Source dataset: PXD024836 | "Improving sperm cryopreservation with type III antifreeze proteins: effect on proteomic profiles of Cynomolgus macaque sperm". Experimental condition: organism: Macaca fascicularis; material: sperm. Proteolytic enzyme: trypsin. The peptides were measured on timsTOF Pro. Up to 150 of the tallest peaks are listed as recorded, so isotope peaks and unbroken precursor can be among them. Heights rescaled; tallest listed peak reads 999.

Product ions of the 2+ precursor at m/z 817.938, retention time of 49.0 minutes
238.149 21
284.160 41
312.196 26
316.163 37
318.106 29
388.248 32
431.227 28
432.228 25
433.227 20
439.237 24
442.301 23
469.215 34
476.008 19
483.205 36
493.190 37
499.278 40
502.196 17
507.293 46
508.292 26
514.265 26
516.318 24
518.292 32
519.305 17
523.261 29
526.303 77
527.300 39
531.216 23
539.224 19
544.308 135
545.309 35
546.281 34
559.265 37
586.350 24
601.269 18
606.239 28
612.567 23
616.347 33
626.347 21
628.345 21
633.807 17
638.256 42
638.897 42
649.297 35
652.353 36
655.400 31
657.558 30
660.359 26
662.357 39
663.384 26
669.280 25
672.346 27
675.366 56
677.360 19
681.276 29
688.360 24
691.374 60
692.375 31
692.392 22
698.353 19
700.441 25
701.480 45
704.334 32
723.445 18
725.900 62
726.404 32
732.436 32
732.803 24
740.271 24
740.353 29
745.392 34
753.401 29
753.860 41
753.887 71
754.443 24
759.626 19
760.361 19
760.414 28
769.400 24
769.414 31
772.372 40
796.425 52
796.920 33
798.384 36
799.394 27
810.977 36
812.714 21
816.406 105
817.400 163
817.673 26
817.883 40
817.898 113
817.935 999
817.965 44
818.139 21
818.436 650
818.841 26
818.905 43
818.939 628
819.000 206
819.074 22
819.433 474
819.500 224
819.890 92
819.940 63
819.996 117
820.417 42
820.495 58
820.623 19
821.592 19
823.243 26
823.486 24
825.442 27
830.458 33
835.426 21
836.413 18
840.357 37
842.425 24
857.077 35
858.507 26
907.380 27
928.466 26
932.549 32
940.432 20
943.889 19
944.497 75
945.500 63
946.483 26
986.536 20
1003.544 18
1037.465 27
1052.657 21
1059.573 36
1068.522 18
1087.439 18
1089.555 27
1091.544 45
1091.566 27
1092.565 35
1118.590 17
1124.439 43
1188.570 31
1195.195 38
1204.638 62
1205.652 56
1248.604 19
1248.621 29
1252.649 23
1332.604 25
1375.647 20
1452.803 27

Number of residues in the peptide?
14 amino acid residues.

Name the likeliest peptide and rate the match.
PSVFLFKPSDEQLK
Confidence: high

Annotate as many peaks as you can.
b3 (284.160) | y3 (388.248) | b4 (431.227) | y4-H2O (499.278) | int(VFLF) (507.293) | int(VFLF) iso1 (508.292) | a5 (516.318) | b5-H2O (526.303) | b5 (544.308) | b5 iso1 (545.309) | y9²⁺ (546.281) | a6 (663.384) | b12²⁺ (688.360) | b6 (691.374) | b6 iso1 (692.375) | y12²⁺ (725.900) | y12²⁺ iso1 (726.404) | y13-H2O²⁺ (760.414) | y13²⁺ (769.414) | y7-H2O (798.384) | y7-H2O iso1 (799.394) | precursor²⁺ (817.935) | precursor²⁺ iso1 (818.436) | precursor²⁺ iso2 (818.939) | precursor²⁺ iso3 (819.433) | y8 (944.497) | y8 iso1 (945.500) | b9-NH3 (986.536) | b9 (1003.544) | y9 (1091.566) | y9 iso1 (1092.565) | b10 (1118.590) | y10 (1204.638)

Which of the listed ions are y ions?
y3, y8, y9, y10, y12 and y13.

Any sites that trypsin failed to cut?
No site was missed.

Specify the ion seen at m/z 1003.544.
That peak, m/z 1003.544, is b9: the first 9 residues (PSVFLFKPS), charge 1+.

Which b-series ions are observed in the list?
b3, b4, b5, b6, b9, b10 and b12.